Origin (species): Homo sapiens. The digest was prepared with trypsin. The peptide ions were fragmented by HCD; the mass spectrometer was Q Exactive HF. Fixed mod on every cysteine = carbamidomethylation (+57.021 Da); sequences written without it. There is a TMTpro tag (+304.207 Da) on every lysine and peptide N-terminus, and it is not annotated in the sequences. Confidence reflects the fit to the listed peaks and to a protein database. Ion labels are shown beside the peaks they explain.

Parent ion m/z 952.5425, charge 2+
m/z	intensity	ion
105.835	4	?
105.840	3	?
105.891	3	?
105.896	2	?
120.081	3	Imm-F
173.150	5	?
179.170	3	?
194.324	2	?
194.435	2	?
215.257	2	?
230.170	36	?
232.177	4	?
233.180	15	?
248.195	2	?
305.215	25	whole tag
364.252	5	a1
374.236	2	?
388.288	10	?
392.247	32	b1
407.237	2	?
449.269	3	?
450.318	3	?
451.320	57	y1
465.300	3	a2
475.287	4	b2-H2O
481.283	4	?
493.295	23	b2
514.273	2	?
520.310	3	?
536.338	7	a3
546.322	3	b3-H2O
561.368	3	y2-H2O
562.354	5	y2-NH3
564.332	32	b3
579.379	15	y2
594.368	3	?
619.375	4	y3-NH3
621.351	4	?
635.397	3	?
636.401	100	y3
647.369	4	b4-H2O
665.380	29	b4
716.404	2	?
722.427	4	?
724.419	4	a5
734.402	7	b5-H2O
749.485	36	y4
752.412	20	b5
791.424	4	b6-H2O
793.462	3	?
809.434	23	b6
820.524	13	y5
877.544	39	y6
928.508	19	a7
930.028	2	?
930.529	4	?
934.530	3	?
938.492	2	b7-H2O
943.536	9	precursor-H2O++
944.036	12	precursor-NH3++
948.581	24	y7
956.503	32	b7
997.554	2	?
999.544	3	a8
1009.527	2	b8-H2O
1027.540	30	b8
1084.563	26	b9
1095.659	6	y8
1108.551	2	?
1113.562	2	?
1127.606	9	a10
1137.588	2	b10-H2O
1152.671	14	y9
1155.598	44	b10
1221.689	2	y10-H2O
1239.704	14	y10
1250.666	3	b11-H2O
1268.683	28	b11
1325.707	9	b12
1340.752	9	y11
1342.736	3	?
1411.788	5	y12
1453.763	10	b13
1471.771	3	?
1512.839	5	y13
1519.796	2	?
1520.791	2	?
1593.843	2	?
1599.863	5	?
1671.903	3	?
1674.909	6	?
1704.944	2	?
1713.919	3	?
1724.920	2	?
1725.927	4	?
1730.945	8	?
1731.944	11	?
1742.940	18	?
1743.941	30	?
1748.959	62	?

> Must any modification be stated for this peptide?
No, nothing to report.

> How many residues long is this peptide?
Number of residues: 14.

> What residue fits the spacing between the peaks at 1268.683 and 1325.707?
A difference of 57.024 is observed; it matches glycine (G), residue mass 57.021.

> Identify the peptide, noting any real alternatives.
* STATSGFAGAIGQK (prob. 99%)

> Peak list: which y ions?
y1, y2, y3, y4, y5, y6, y7, y8, y9, y10, y11, y12 and y13.

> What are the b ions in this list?
b1, b2, b3, b4, b5, b6, b7, b8, b9, b10, b11, b12 and b13.